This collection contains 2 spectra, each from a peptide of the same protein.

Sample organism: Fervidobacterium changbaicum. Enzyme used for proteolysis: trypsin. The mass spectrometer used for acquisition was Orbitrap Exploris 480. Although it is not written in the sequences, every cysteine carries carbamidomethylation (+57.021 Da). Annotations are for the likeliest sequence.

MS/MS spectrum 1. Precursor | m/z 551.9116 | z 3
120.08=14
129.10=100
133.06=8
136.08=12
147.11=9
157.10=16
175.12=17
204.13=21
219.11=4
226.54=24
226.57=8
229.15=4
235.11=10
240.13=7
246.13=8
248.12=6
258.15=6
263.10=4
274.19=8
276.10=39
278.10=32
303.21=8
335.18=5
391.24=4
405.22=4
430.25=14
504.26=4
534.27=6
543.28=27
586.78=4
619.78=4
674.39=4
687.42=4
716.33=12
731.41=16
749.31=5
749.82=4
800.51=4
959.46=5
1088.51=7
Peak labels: a2 129.10 | y2 204.13 | b2 157.10 | imm(F) 120.08 | imm(Y) 136.08 | y6 716.33 | int DF-CO 235.11 | y1 147.11 | y9 1088.51 | y12++ 749.31 | y8 959.46 | int DF 263.10 | y4 504.26
Plausible peptides:
1. GVDFM[Oxidation]EDKPDYHGK [very high, 99%]

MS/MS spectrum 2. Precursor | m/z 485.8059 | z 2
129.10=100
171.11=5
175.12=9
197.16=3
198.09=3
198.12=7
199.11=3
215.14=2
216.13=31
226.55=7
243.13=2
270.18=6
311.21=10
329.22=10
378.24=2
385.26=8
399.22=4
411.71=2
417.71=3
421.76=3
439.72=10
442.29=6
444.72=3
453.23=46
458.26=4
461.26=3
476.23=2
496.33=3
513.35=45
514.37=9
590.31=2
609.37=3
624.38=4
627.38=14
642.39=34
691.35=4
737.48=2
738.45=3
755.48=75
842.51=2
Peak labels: y1-H2O 129.10 | y6 755.48 | y4 513.35 | y5 642.39 | b2 216.13 | b3 329.22 | b3-H2O 311.21 | b2-H2O 198.12 | y7++ 442.29 | y5-H2O 624.38 | b4 458.26 | y4-NH3 496.33 | b2-NH3 199.11 | y6-NH3 738.45 | int LE 243.13 | y6++ 378.24 | int LE-CO 215.14
Plausible peptides:
1. SKLEPIRK [very high, 99%]

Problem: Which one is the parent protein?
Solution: Transketolase (CBS1_07350, A0AAE5XBJ7).

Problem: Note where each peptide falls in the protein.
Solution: GVDFMEDKPDYHGK (240-253), SKLEPIRK (471-478).

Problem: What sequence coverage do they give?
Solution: Covered: 22 of 621 residues = 4%.